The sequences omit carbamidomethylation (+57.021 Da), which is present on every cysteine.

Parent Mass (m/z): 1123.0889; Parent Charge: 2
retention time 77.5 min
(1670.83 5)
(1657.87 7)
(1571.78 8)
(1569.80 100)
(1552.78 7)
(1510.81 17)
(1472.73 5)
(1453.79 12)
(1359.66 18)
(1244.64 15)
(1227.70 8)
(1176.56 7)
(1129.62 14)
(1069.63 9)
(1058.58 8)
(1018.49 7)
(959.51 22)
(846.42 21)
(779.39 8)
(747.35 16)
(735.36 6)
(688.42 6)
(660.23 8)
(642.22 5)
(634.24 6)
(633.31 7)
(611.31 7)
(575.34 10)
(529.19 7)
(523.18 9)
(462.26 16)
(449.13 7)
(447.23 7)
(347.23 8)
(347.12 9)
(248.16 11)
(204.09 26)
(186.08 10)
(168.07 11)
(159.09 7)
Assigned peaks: 248.16 (y2+), 347.23 (y3+), 462.26 (y4+), 575.34 (y5+), 688.42 (y6+), 1069.63 (y10+), 1227.70 (y12+), 1453.79 (y14+), 1510.81 (y15+), 1657.87 (y16+), 735.36 (b5+), 1018.49 (b8+), 1176.56 (b10+), 779.39 (b14++), 1670.83 (b15+), 159.09 (imm. W)
Match: KIWCFGPEGTGPNLLIDVTK
Confidence in the match: high, 99%
Lower-ranked matches: none found
Precursor error: +0.9 ppm
Explained intensity: 29%
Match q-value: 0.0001
Source protein: Tr-type G domain-containing protein (DPMN_107685, A0A9D4K7C8)
Residues whose order the peaks leave open: K1-C4, P7-E8, G9-T10, G11-L14, T19-K20

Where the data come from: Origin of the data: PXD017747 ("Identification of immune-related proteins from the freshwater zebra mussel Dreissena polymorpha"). The sample was taken from Dreissena polymorpha. Protease for the digest: trypsin. Data were collected on Q Exactive HF.